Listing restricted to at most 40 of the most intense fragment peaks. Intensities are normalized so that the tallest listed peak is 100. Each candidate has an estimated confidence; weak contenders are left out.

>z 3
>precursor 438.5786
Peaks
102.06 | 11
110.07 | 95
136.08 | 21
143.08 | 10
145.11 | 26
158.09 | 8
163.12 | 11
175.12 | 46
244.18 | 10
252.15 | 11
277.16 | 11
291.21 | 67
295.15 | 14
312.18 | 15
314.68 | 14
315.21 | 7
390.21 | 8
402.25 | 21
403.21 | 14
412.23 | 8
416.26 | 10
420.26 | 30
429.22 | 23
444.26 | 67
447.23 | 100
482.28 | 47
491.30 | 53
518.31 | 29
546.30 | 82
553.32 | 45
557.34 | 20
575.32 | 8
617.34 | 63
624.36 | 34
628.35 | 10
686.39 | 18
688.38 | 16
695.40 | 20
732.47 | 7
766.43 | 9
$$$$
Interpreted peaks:
- 102.06: immonium E
- 110.07: immonium H
- 145.11: intact tag
- 244.18: b1
- 291.21: y1
- 314.68: y4^2
- 315.21: b2
- 402.25: y2-H2O
- 412.23: b6^2
- 416.26: a3
- 420.26: y2
- 444.26: b3
- 491.30: y3
- 557.34: b4
- 628.35: y4
- 686.39: b5
First choice: (itraq4)-VAEIEHAEK(itraq4)
Chance of being right: 90%
Chemical formula: C52[13C]6H96N14[15N]2O18; Theoretical neutral mass: 1312.7231 Da; Precursor error: -6.9 ppm; Explained intensity: 42%; Cleavages seen: 8 of 8; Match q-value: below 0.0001

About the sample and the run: Material from Mus musculus was analysed. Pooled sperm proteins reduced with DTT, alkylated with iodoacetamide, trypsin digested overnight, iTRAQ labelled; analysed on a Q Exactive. Recorded for this sample: material: sperm; itraq mix: Cmtm4 knockout and wild type. The proteins had been digested by trypsin. Measured on Q Exactive.